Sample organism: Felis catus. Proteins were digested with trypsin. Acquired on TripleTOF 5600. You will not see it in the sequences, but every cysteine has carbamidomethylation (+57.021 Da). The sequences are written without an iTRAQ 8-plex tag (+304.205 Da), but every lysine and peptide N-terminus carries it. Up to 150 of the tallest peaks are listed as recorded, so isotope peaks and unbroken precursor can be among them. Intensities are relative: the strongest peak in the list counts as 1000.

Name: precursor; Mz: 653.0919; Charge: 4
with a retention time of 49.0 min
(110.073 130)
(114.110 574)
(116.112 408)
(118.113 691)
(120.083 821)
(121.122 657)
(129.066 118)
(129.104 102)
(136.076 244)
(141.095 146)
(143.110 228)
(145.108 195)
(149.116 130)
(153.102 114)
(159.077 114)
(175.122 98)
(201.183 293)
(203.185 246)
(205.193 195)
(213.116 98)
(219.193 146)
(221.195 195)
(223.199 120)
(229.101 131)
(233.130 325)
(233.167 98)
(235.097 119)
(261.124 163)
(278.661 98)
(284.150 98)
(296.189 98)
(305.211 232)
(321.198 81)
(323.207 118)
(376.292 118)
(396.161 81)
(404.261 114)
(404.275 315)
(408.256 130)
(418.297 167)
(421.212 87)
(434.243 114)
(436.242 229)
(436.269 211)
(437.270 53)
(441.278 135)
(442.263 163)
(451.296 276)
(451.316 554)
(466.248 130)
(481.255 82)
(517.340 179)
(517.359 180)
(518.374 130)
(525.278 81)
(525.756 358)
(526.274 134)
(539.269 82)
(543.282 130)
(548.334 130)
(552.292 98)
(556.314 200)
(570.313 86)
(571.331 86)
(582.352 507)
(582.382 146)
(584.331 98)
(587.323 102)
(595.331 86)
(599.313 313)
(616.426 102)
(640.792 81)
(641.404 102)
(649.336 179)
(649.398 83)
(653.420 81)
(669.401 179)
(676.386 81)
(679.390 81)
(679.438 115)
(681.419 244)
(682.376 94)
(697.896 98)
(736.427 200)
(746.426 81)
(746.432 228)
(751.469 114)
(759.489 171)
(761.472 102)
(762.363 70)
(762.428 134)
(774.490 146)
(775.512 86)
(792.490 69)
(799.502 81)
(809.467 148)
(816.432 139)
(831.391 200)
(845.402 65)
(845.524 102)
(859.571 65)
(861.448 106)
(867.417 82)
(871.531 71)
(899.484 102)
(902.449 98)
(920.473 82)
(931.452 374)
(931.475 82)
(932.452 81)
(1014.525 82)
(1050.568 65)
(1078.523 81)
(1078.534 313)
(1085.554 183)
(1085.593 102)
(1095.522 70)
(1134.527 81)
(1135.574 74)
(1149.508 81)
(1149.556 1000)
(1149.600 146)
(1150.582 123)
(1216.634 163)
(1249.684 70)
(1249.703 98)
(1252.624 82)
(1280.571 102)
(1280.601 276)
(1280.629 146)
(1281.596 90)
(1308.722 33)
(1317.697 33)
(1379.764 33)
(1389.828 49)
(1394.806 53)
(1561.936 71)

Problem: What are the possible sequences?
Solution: HNIM(+15.99)DFAMPYFIQVMK
Estimated probability: 99%
Also possible: none close

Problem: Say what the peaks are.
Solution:
451.32	y1
582.35	y2
681.42	y3
809.47	y4
442.26	b1
556.31	b2
278.66	b2++
669.40	b3
816.43	b4
931.45	b5
1078.53	b6
1149.56	b7
1280.60	b8
640.79	b8++
1014.53	b6-CH4SO
762.36	b10-NH3++
641.40	a3
110.07	immonium H
136.08	immonium Y
305.21	intact tag
114.11	tag reporter
116.11	tag reporter
118.11	tag reporter
121.12	tag reporter
932.45	b5 M+1
1281.60	b8 M+1

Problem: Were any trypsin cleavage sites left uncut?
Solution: None present.

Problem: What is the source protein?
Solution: Clathrin heavy chain (CLTC, A0ABI7Z5T9), residues 1589 to 1604.